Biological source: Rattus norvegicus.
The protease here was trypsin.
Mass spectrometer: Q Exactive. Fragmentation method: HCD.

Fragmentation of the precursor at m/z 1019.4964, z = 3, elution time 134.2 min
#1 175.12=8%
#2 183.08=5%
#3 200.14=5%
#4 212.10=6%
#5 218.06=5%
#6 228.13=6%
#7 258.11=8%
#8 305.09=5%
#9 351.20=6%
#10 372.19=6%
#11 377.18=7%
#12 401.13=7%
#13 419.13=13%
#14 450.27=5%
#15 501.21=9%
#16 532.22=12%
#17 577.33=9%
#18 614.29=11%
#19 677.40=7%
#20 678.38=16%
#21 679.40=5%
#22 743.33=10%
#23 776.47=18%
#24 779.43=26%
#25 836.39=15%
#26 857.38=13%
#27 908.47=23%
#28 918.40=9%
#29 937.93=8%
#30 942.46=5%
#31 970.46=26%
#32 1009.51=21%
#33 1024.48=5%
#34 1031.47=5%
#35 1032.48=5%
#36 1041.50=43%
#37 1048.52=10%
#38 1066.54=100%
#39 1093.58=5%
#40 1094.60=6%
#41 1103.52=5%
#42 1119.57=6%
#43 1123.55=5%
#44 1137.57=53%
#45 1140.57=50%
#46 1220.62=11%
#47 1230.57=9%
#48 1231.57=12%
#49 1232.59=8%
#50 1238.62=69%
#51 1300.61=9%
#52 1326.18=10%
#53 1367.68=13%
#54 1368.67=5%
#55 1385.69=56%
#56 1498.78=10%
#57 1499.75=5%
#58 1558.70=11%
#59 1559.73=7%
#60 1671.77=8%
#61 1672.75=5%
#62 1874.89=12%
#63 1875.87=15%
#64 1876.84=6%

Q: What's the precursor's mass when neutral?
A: That works out to 3055.467 Da: (m/z − 1.00728) × 3.

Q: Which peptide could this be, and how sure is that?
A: SEFHLENLAVC(cam)GSNLFTAGTETTSTTLR
Conf.: 99%

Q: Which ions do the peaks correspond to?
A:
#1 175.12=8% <y1>
#2 183.08=5% <n/a>
#3 200.14=5% <NL-CO internal>
#4 212.10=6% <n/a>
#5 218.06=5% <C(cam)G internal>
#6 228.13=6% <NL internal>
#7 258.11=8% <n/a>
#8 305.09=5% <C(cam)GS internal>
#9 351.20=6% <n/a>
#10 372.19=6% <GSNL internal>
#11 377.18=7% <FTAG internal>
#12 401.13=7% <n/a>
#13 419.13=13% <C(cam)GSN internal>
#14 450.27=5% <n/a>
#15 501.21=9% <b4>
#16 532.22=12% <n/a>
#17 577.33=9% <y5>
#18 614.29=11% <b5>
#19 677.40=7% <n/a>
#20 678.38=16% <y6>
#21 679.40=5% <n/a>
#22 743.33=10% <b6>
#23 776.47=18% <n/a>
#24 779.43=26% <y7>
#25 836.39=15% <b15++>
#26 857.38=13% <b7>
#27 908.47=23% <y8>
#28 918.40=9% <n/a>
#29 937.93=8% <n/a>
#30 942.46=5% <n/a>
#31 970.46=26% <b8>
#32 1009.51=21% <y9>
#33 1024.48=5% <b19++>
#34 1031.47=5% <n/a>
#35 1032.48=5% <n/a>
#36 1041.50=43% <b9>
#37 1048.52=10% <y10-H2O>
#38 1066.54=100% <y10>
#39 1093.58=5% <n/a>
#40 1094.60=6% <n/a>
#41 1103.52=5% <n/a>
#42 1119.57=6% <y11-H2O>
#43 1123.55=5% <b10-NH3>
#44 1137.57=53% <y11>
#45 1140.57=50% <b10>
#46 1220.62=11% <y12-H2O>
#47 1230.57=9% <n/a>
#48 1231.57=12% <b23-H2O++>
#49 1232.59=8% <n/a>
#50 1238.62=69% <y12>
#51 1300.61=9% <b11>
#52 1326.18=10% <n/a>
#53 1367.68=13% <y13-H2O>
#54 1368.67=5% <y13-NH3>
#55 1385.69=56% <y13>
#56 1498.78=10% <y14>
#57 1499.75=5% <n/a>
#58 1558.70=11% <b14>
#59 1559.73=7% <n/a>
#60 1671.77=8% <b15>
#61 1672.75=5% <n/a>
#62 1874.89=12% <n/a>
#63 1875.87=15% <n/a>
#64 1876.84=6% <n/a>

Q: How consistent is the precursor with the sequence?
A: From the calculated m/z, 1019.4925, an error of +3.8 ppm follows.

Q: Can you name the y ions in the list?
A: y1, y5, y6, y7, y8, y9, y10, y11, y12, y13 and y14.